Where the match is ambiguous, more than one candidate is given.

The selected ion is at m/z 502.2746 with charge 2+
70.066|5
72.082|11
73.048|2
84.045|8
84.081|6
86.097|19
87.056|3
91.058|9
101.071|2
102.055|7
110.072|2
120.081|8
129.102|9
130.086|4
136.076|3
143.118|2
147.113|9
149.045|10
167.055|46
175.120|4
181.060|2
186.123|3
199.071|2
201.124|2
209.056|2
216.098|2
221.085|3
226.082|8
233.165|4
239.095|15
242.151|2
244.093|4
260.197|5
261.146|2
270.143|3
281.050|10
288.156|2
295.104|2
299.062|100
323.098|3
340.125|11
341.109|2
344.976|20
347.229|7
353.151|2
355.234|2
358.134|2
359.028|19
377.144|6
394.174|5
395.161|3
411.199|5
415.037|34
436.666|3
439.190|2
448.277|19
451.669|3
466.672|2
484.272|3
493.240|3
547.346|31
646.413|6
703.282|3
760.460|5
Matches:
1) ENNVVTSLK: 0.99
Modifications: none | Calculated mass: 1002.5346 Da | Precursor mass error: +0.1 ppm | Cleavages seen: 7 of 8 | Source protein: TonB-linked outer membrane protein, SusC/RagA family (SAMN05444388_101374, A0A1M5GE35) | Taxon: Flavobacterium johnsoniae | Order taken from the database: E1-N2
Explained peaks:
mz,ion
547.35,y5
86.10,immonium L/I
448.28,y4
72.08,immonium V
340.13,b3-H2O
147.11,y1
129.10,y1-H2O
226.08,b2-H2O
84.05,immonium E-H2O
347.23,y3
102.06,a1
84.08,immonium K-NH3
646.41,y6
760.46,y7
260.20,y2
130.09,y1-NH3
244.09,b2
270.14,internal VTS-H2O
87.06,immonium N
439.19,b4-H2O
358.13,b3
341.11,b3-NH3
216.10,a2
288.16,internal VTS

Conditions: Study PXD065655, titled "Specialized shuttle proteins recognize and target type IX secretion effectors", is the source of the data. The biological material was derived from Flavobacterium johnsoniae. The sample: strain: CJ1827 (streptomycin-resistant derivative of ATCC 17061); material: cell lysate; medium: Casitone Yeast Extract (CYE); extract: anti-GFP co-immunoprecipitation after DSSO cross-linking. Enzyme used for proteolysis: trypsin. These spectra were measured on Q Exactive Plus. These are deconvoluted peaks, so an ion of higher charge, the precursor included, can appear at its 1+ m/z.